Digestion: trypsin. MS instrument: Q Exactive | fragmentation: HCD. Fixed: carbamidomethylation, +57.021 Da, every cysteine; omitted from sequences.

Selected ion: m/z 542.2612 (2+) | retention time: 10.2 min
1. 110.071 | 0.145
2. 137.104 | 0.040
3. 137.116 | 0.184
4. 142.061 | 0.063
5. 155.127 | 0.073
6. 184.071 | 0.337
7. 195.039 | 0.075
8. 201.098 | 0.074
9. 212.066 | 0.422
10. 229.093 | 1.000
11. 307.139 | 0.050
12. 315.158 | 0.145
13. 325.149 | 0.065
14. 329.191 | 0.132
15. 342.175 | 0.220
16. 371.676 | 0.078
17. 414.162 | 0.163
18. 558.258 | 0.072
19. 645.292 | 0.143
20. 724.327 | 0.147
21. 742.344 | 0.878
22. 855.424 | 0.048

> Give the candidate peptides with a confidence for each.
NNLPSNDSSK(+8.01) - 0.99

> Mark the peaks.
155.127  y1
329.191  y3
558.258  y5
645.292  y6
742.344  y7
371.676  y7 2+
855.424  y8
229.093  b2
342.175  b3
137.116  y1-H2O
724.327  y7-H2O
212.066  b2-NH3
325.149  b3-NH3
201.098  a2
414.162  internal PSND

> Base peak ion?
That's b2 at m/z 229.093, in other words the first 2 residues (NN), charge 1+.